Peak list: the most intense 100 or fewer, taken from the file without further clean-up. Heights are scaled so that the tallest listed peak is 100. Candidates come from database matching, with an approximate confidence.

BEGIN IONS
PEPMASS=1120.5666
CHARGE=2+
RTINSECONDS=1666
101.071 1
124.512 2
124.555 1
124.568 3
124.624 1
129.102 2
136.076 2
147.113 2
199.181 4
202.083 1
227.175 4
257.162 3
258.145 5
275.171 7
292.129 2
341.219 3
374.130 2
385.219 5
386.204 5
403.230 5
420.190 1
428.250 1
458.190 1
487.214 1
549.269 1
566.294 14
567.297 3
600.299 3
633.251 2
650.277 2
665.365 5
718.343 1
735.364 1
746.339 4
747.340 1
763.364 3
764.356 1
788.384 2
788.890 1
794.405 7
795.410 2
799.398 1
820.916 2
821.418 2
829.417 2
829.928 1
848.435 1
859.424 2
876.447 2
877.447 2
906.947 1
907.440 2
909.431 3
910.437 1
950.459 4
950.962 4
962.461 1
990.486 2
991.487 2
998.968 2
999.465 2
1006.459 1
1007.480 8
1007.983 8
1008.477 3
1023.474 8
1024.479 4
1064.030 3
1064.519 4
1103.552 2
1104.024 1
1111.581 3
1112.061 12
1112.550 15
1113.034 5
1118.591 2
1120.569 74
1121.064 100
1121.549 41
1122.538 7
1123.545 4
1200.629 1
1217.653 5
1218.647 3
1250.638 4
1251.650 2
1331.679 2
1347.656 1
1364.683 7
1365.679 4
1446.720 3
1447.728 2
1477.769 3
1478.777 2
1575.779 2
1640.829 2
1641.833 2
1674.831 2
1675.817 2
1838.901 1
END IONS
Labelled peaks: y(1)+ 147.113, y(2)+ 275.171, y(3)+ 403.230, y(4)+ 566.294, y(5)+ 665.365, y(6)+ 794.405, y(7)+ 909.431, y(8)+ 1023.474, y(9)+ 1122.538, y(10)+ 1250.638, y(11)+ 1364.683, y(12)+ 1477.769, y(13)+ 1640.829, y(13)++ 820.916, y(15)++ 906.947, y(16)++ 950.459, y(17)++ 1007.480, y(18)++ 1064.030, b(2)+ 227.175, b(3)+ 341.219, b(4)+ 428.250, b(6)+ 600.299, b(7)+ 763.364, b(8)+ 876.447, b(9)+ 990.486, b(10)+ 1118.591, b(11)+ 1217.653, b(13)+ 1446.720, b(14)+ 1575.779, b(14)++ 788.384, b(15)+ 1674.831, y(1)-H2O+ 129.102, y(2)-H2O+ 257.162, y(2)-NH3+ 258.145, y(3)-H2O+ 385.219, y(3)-NH3+ 386.204, y(4)-NH3+ 549.269, y(11)-NH3+ 1347.656, y(17)-NH3++ 998.968, b(7)-NH3+ 746.339, b(8)-NH3+ 859.424, b(11)-NH3+ 1200.629, a(2)+ 199.181, a(7)+ 735.364, parent-NH3++ 1112.061, parent++ 1120.569, int. NS 202.083, int. YQ 292.129, int. NSGD 374.130, int. YQQ 420.190, int. VNDE 458.190, immonium Q 101.071, immonium Y 136.076, y(4)+ M+1 567.297, b(7)-NH3+ M+1 747.340, b(14)++ M+1 788.890, y(6)+ M+1 795.410, y(13)++ M+1 821.418, b(8)+ M+1 877.447, y(7)+ M+1 910.437, y(16)++ M+1 950.962, b(9)+ M+1 991.487, y(17)-NH3++ M+1 999.465, y(17)++ M+1 1007.983, y(17)++ M+2 1008.477, y(8)+ M+1 1024.479, parent++ M+1 1121.064, y(9)+ M+1 1123.545, b(11)+ M+1 1218.647, y(10)+ M+1 1251.650, y(11)+ M+1 1365.679, b(13)+ M+1 1447.728, y(12)+ M+1 1478.777, y(13)+ M+1 1641.833
Match: ILNSGDYLNKVNDEVYQQK
How sure: 99%
Alternatives: none found
Chemical formula: C98H154N26O34; Calculated mass: 2239.1121 Da; Share of listed intensity explained: 80%; Cleavages seen: 17 of 18; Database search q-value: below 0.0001; Organism: Cellulophaga lytica; Residues whose order the peaks leave open: G5-D6

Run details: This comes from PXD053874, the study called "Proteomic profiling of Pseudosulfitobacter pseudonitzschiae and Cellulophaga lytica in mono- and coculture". The study's record names Cellulophaga lytica and Pseudosulfitobacter pseudonitzschiae. Digestion: trypsin. Instrument and fragmentation method: Orbitrap Exploris 480, HCD.